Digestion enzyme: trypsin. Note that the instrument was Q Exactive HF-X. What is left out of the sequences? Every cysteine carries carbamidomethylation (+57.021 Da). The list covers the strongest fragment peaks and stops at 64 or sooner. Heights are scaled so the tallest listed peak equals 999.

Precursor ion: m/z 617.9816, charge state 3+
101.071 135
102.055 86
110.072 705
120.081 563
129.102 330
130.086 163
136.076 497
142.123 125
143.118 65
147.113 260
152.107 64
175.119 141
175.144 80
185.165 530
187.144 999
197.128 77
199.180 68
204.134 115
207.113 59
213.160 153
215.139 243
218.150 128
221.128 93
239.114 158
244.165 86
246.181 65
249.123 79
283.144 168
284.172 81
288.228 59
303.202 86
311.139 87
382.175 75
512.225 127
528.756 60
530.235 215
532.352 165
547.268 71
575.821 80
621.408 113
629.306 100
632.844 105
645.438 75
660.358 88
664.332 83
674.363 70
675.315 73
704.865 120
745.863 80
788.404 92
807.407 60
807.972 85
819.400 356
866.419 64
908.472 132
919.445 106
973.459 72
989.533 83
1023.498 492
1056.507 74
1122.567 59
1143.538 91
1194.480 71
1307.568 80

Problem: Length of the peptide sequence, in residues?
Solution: Residue count: 15.

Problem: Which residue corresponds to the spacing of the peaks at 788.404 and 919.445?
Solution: A difference of 131.041 is observed; it matches methionine (M), residue mass 131.040.

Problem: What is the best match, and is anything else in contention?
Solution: LTFYALSHMINNYHK (confidence 0.99)

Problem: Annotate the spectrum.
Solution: immonium H (110.072); immonium F (120.081); y1-H2O (129.102); y1-NH3 (130.086); immonium Y (136.076); y1 (147.113); a2 (187.144); b2-H2O (197.128); b2 (215.139); TF-CO internal (221.128); TF internal (249.123); FY-CO internal (283.144); y2 (284.172); FY internal (311.139); FYA internal (382.175); y8²⁺ (528.756); y11²⁺ (664.332); y5 (675.315); y12²⁺ (745.863); y6 (788.404); y13²⁺ (819.400); y7 (919.445); y8 (1056.507); y9 (1143.538)

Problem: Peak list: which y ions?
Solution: y1, y2, y5, y6, y7, y8, y9, y11, y12 and y13.

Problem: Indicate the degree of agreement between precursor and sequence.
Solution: m/z (calc) = 617.9785; error = +5.0 ppm.